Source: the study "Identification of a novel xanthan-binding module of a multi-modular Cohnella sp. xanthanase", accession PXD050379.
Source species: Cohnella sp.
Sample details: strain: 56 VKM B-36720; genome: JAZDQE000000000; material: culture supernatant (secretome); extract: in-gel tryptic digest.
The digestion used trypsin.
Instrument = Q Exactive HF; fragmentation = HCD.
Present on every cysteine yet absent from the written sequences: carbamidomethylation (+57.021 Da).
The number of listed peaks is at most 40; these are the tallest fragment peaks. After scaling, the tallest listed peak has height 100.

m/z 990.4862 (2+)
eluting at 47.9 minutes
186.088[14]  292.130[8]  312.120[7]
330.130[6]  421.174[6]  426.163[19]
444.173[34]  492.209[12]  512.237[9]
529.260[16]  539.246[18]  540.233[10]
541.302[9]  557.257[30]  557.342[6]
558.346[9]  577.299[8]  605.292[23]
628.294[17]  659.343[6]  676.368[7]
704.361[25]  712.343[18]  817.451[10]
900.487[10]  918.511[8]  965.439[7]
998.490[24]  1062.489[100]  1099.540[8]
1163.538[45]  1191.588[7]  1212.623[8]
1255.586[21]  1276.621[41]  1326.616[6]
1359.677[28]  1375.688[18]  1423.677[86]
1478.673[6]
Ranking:
- AYGAELVLTPGSEGM(ox)NGAVK, 90%
Mods: oxidation on M15
Formula: C85H138N22O30S
Error: -4.6 ppm
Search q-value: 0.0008
Order not shown by the fragments: A1-G3, A4-E5, G11-K20
Peak labels: b3 292.130 | int. YGAE 421.174 | b5 492.209 | a6 577.299 | b6 605.292 | a7 676.368 | b7 704.361 | b8 817.451 | b9-H2O 900.487 | y10 965.439 | y11-CH4SO 998.490 | y11 1062.489 | y12-CH4SO 1099.540 | y12 1163.538 | y13-CH4SO 1212.623 | y13 1276.621 | y14 1375.688